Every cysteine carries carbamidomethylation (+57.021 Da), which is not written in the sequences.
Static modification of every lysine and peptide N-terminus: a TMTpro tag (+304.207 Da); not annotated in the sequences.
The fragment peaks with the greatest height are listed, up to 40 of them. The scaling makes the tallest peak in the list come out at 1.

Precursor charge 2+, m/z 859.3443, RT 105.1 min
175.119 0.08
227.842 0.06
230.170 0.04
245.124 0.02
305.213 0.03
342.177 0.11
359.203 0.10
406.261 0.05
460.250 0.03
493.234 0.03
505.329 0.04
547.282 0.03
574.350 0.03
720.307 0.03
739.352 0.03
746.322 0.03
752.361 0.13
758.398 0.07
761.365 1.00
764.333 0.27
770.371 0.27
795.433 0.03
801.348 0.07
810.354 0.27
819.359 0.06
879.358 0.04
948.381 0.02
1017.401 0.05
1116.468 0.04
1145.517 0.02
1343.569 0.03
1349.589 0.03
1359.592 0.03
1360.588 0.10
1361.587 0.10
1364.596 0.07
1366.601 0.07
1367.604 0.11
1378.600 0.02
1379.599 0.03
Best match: TVS[+79.9663]S[+79.9663]DGCSTPSR 99%
PTMs: phosphorylation on S3 and phosphorylation on S4
Monoisotopic mass: 1716.6752 Da
Precursor mass error: -0.7 ppm
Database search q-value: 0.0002
Species: Homo sapiens
Measured neutral mass: 1716.674 Da
Order taken from the database: G6-C7, P10-S11
Assigned peaks: y1 (175.119); y2-NH3 (245.124); cleaved tag (305.213); y3-NH3 (342.177); y3 (359.203); b1 (406.261); y4 (460.250); b2 (505.329); y5 (547.282); b3-H3PO4 (574.350); y7-H2O (746.322); y7 (764.333); parent-H3PO4++ (810.354); y8 (879.358); y9-H3PO4 (948.381)

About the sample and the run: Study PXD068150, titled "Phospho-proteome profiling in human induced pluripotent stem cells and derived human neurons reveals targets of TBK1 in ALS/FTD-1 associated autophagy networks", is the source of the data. Species: Homo sapiens. Conditions of this sample: method: TMTpro 18-plex, Orbitrap HCD MS2. Protease: trypsin. The spectra were recorded with HCD fragmentation.